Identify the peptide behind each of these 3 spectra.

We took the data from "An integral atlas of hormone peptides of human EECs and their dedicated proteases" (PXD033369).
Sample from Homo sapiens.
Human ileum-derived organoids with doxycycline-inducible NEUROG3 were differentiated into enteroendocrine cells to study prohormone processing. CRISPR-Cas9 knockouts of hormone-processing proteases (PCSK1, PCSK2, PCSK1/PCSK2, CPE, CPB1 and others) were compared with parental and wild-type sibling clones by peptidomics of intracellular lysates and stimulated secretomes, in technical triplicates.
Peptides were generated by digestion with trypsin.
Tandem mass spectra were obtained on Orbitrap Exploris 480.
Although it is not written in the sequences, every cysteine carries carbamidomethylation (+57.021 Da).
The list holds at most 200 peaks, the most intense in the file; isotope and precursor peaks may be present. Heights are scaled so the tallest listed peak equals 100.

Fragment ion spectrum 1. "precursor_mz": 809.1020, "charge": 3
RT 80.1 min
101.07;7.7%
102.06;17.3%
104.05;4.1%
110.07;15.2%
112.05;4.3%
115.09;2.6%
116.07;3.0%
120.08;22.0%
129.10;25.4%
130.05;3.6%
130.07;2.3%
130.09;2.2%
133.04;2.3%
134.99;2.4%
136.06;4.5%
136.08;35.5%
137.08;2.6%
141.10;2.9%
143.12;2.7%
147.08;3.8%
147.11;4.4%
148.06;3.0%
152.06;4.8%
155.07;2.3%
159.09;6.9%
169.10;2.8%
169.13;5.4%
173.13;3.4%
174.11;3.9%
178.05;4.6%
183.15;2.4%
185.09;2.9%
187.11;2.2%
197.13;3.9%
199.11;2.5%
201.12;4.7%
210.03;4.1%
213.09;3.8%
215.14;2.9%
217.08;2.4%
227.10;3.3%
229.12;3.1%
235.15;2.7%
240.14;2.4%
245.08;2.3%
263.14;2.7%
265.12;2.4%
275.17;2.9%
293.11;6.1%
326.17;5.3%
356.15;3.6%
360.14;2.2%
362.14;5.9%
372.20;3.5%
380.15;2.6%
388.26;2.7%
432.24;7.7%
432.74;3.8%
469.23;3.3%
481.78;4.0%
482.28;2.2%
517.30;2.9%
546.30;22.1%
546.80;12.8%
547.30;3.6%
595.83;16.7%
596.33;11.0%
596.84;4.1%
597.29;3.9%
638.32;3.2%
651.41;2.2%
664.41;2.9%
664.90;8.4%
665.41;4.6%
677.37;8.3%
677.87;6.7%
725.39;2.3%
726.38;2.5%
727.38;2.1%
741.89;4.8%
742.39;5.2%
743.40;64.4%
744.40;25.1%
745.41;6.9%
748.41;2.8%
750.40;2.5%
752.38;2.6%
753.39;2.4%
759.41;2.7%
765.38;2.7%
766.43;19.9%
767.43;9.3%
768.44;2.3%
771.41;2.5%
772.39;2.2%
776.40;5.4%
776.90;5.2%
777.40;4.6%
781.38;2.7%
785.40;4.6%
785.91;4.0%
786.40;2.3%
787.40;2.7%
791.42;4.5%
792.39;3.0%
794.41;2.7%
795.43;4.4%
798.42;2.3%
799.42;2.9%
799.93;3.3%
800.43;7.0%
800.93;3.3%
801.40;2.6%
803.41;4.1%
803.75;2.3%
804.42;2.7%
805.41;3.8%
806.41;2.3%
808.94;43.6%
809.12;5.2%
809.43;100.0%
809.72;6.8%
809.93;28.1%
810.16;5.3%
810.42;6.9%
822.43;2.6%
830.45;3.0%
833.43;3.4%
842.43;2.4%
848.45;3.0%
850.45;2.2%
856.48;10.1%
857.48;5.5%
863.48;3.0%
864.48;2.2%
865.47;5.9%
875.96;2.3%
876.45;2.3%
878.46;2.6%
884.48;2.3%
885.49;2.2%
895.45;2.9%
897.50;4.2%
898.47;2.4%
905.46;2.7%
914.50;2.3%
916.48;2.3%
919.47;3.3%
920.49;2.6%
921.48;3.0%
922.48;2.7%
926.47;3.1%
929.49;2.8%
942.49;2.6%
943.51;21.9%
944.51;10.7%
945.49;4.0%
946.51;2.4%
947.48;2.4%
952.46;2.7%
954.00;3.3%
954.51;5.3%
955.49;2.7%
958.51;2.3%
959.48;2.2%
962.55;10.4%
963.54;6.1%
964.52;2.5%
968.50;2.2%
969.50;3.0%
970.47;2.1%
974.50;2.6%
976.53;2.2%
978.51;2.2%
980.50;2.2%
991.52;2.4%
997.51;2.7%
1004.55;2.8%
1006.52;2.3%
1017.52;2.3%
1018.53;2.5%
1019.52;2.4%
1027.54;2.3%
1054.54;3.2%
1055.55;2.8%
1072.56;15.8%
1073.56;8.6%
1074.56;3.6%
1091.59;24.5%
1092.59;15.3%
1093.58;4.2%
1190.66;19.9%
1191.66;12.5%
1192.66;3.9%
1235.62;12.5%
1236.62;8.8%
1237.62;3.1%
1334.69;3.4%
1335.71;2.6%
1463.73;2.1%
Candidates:
1. RLGPGGLDPVEVYESLPEELQK, probability 99%
Fragment assignments: 101.07: imm. Q; 102.06: imm. E; 129.10: y(1)-H2O; 130.09: y(1)-NH3; 136.08: imm. Y; 137.08: imm. Y 13C; 147.11: y(1); 169.13: internal-PV-CO; 173.13: internal-SL-CO; 185.09: internal-DP-CO; 197.13: internal-PV; 199.11: internal-PE-CO; 201.12: internal-SL; 213.09: internal-DP; 217.08: internal-ES; 227.10: internal-PE; 229.12: internal-LD; 235.15: internal-VY-CO; 263.14: internal-VY; 265.12: internal-YE-CO; 275.17: y(2); 293.11: internal-YE; 326.17: internal-LDP; 356.15: internal-PEE; 362.14: internal-YES-H2O; 372.20: y(6) 2+; 380.15: internal-YES; 388.26: y(3); 432.24: b(9) 2+; 432.74: b(9) 2+ 13C; 469.23: internal-LPEE; 481.78: b(10) 2+; 517.30: y(4); 546.30: b(11) 2+; 546.80: b(11) 2+ 13C; 547.30: b(11) 2+ 13C2; 595.83: b(12) 2+; 596.33: b(12) 2+ 13C; 596.84: b(12) 2+ 13C2; 597.29: internal-PEELQ; 677.37: b(13) 2+; 677.87: b(13) 2+ 13C; 725.39: y(6)-H2O; 741.89: b(14) 2+; 742.39: b(14) 2+ 13C; 743.40: y(6); 744.40: y(6) 13C; 745.41: y(6) 13C2; 748.41: b(8)-H2O; 766.43: b(8); 767.43: b(8) 13C; 768.44: b(8) 13C2; 776.40: b(15)-H2O 2+; 776.90: b(15)-H2O 2+ 13C; 777.40: b(15)-H2O 2+ 13C2; 785.40: b(15) 2+; 803.41: precursor-NH3 3+; 803.75: precursor-NH3 3+ 13C; 833.43: b(16)-NH3 2+; 856.48: y(7); 857.48: y(7) 13C; 863.48: b(9); 864.48: b(9) 13C; 943.51: y(8); 944.51: y(8) 13C; 962.55: b(10); 1054.54: y(9)-H2O; 1055.55: y(9)-H2O 13C; 1072.56: y(9); 1073.56: y(9) 13C; 1074.56: y(9) 13C2; 1091.59: b(11); 1092.59: b(11) 13C; 1190.66: b(12); 1191.66: b(12) 13C; 1192.66: b(12) 13C2; 1235.62: y(10); 1236.62: y(10) 13C; 1237.62: y(10) 13C2; 1334.69: y(11); 1335.71: y(11) 13C; 1463.73: y(12)

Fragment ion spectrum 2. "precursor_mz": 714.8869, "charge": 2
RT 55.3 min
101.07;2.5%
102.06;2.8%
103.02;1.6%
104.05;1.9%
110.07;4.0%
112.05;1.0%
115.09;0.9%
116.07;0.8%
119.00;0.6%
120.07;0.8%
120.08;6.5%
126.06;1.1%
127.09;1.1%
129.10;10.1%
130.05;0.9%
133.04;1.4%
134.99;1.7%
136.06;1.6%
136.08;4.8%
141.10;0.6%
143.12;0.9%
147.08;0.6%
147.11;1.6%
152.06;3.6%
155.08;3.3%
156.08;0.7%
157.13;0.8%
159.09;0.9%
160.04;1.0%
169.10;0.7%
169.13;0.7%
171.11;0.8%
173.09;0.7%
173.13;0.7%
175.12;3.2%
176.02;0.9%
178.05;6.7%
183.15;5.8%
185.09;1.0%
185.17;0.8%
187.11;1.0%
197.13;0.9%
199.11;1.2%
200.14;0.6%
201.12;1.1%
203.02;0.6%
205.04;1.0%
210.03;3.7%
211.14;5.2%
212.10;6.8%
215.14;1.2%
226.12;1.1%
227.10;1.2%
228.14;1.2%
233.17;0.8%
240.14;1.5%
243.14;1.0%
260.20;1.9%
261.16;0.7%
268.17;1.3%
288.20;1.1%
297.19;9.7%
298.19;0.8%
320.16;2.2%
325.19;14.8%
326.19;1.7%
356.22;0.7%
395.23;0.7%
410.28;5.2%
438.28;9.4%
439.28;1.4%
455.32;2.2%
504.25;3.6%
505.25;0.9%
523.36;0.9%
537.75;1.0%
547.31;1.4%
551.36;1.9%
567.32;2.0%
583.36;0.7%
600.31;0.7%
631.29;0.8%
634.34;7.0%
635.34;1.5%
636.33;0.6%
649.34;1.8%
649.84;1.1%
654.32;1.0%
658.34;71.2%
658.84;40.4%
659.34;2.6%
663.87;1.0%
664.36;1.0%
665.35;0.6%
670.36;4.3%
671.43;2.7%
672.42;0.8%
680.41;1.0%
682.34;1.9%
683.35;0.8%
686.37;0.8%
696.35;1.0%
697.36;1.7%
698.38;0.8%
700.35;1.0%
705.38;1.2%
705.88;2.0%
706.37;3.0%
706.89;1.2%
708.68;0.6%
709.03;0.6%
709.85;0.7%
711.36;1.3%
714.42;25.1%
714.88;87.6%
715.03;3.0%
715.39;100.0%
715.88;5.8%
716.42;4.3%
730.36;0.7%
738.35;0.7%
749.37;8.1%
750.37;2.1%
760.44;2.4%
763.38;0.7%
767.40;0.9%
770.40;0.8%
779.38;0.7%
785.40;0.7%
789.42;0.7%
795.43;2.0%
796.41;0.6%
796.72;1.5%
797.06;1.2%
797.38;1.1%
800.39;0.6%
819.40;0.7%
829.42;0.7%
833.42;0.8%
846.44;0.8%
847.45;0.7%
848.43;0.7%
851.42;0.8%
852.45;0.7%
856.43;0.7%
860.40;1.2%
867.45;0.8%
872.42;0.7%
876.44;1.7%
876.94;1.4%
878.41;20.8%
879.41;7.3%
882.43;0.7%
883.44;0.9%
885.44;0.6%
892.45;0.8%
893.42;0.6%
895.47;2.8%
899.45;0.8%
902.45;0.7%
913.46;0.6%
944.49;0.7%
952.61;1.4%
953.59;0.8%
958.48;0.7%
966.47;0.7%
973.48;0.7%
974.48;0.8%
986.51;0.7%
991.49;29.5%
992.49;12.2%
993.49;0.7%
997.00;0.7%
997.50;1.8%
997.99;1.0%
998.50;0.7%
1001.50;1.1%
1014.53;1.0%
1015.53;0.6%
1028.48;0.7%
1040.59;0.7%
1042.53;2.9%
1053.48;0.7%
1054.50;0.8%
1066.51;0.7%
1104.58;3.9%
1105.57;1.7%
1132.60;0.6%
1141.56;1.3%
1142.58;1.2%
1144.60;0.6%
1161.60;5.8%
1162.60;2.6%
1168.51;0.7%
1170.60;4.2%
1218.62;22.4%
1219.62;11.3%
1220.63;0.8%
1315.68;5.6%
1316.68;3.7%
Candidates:
1. IPGGIIEDSCVLR, probability 99%
Fragment assignments: 102.06: imm. E; 127.09: internal-PG-CO; 133.04: imm. C(cam); 143.12: internal-GI-CO; 155.08: internal-PG; 171.11: internal-GI; 175.12: y(1); 183.15: a(2); 211.14: b(2); 212.10: internal-PGG; 215.14: internal-IE-CO; 228.14: internal-GGI; 243.14: internal-IE; 268.17: b(3); 288.20: y(2); 297.19: a(4); 298.19: a(4) 13C; 325.19: b(4); 326.19: b(4) 13C; 356.22: internal-IIE; 410.28: a(5); 438.28: b(5); 439.28: b(5) 13C; 523.36: a(6); 547.31: y(4); 551.36: b(6); 567.32: internal-PGGIIE; 634.34: y(5); 635.34: y(5) 13C; 649.34: y(12)-H2O 2+; 649.84: y(12)-H2O 2+ 13C; 658.34: y(12) 2+; 658.84: y(12) 2+ 13C; 659.34: y(12) 2+ 13C2; 705.88: precursor-H2O 2+; 706.37: precursor-NH3 2+; 714.88: precursor 2+; 715.39: precursor 2+ 13C; 749.37: y(6); 750.37: y(6) 13C; 795.43: b(8); 860.40: y(7)-H2O; 878.41: y(7); 879.41: y(7) 13C; 973.48: y(8)-H2O; 991.49: y(8); 992.49: y(8) 13C; 993.49: y(8) 13C2; 1104.58: y(9); 1105.57: y(9) 13C; 1141.56: b(11); 1161.60: y(10); 1162.60: y(10) 13C; 1218.62: y(11); 1219.62: y(11) 13C; 1220.63: y(11) 13C2; 1315.68: y(12); 1316.68: y(12) 13C

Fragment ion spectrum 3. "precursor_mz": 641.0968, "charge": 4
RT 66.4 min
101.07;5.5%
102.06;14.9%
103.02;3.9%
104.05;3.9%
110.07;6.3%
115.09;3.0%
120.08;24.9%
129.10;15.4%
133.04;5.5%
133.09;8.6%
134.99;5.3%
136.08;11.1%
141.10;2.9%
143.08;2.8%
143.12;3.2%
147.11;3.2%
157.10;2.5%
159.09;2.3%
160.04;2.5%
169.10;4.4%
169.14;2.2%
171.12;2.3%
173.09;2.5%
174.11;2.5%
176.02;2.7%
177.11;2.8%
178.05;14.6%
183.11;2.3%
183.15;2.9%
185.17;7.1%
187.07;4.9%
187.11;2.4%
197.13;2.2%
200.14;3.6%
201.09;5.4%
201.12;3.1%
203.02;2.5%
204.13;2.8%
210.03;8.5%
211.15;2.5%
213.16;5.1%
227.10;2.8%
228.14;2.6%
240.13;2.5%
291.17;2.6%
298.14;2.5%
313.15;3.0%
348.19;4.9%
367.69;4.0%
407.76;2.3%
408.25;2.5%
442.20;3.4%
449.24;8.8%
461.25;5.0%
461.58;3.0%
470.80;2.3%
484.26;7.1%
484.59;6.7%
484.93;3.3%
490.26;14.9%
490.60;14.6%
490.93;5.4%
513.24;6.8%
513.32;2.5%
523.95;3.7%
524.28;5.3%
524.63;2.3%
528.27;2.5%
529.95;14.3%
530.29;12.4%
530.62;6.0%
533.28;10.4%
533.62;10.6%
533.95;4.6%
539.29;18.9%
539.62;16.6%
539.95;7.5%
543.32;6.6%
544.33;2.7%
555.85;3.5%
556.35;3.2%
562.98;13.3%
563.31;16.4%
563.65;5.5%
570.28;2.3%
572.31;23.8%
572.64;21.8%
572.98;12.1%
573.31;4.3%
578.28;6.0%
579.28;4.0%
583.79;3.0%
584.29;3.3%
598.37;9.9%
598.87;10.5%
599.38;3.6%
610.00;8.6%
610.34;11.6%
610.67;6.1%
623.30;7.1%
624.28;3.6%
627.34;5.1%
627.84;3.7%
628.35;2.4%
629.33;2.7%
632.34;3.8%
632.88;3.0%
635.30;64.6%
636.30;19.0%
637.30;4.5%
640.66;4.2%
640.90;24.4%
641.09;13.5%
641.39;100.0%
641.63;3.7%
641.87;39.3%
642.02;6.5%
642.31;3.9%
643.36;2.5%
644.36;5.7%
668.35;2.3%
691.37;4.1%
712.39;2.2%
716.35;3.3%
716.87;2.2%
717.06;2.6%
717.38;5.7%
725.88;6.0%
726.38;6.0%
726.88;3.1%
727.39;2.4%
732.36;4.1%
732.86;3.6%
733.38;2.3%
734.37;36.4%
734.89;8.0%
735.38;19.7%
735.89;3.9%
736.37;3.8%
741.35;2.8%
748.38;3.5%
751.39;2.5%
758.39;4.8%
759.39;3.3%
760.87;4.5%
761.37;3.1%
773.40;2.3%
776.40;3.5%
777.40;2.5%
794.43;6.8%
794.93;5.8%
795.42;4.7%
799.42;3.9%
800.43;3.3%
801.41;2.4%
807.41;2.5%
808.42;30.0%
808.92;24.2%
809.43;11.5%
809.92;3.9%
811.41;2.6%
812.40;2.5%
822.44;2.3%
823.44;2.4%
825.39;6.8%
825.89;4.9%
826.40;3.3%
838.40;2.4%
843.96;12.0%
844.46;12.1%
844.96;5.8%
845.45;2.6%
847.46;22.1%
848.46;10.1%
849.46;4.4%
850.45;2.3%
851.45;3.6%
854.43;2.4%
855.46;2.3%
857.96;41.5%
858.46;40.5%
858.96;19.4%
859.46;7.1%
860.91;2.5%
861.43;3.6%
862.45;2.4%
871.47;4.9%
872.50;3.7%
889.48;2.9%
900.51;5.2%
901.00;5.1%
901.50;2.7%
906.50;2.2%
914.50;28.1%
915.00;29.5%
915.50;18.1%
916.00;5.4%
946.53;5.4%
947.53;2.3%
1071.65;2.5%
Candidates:
1. DRFTDILVRHQSFVLVGETGSGK, probability 99%
Fragment assignments: 101.07: imm. Q; 102.06: imm. E; 110.07: imm. H; 120.08: imm. F; 129.10: y(1)-H2O; 147.11: y(1); 157.10: internal-VG; 185.17: internal-LV-CO; 187.07: internal-GE; 187.11: y(2)-NH3; 204.13: y(2); 213.16: internal-LV; 291.17: y(3); 348.19: y(4); 367.69: y(8) 2+; 449.24: y(5); 461.25: b(11) 3+; 461.58: b(11) 3+ 13C; 490.26: b(12) 3+; 490.60: b(12) 3+ 13C; 490.93: b(12) 3+ 13C2; 539.29: b(13) 3+; 539.62: b(13) 3+ 13C; 539.95: b(13) 3+ 13C2; 572.31: b(14) 3+; 572.64: b(14) 3+ 13C; 572.98: b(14) 3+ 13C2; 573.31: y(21) 4+; 578.28: y(6); 579.28: y(6) 13C; 610.00: b(15) 3+; 610.34: b(15) 3+ 13C; 610.67: b(15) 3+ 13C2; 627.34: b(10) 2+; 627.84: b(10) 2+ 13C; 628.35: b(10) 2+ 13C2; 635.30: y(7); 636.30: y(7) 13C; 637.30: y(7) 13C2; 691.37: b(11) 2+; 716.35: y(8)-H2O; 725.88: b(12)-H2O 2+; 726.38: b(12)-NH3 2+; 726.88: b(12)-NH3 2+ 13C; 734.37: y(8); 734.89: b(12) 2+; 735.38: y(8) 13C; 799.42: b(13)-H2O 2+; 808.42: b(13) 2+; 808.92: b(13) 2+ 13C; 809.43: b(13) 2+ 13C2; 809.92: b(13) 2+ 13C3; 847.46: y(9); 848.46: y(9) 13C; 849.46: y(9) 13C2; 857.96: b(14) 2+; 858.46: b(14) 2+ 13C; 858.96: b(14) 2+ 13C2; 859.46: b(14) 2+ 13C3; 914.50: b(15) 2+; 915.00: b(15) 2+ 13C; 915.50: b(15) 2+ 13C2; 916.00: b(15) 2+ 13C3; 946.53: y(10); 947.53: y(10) 13C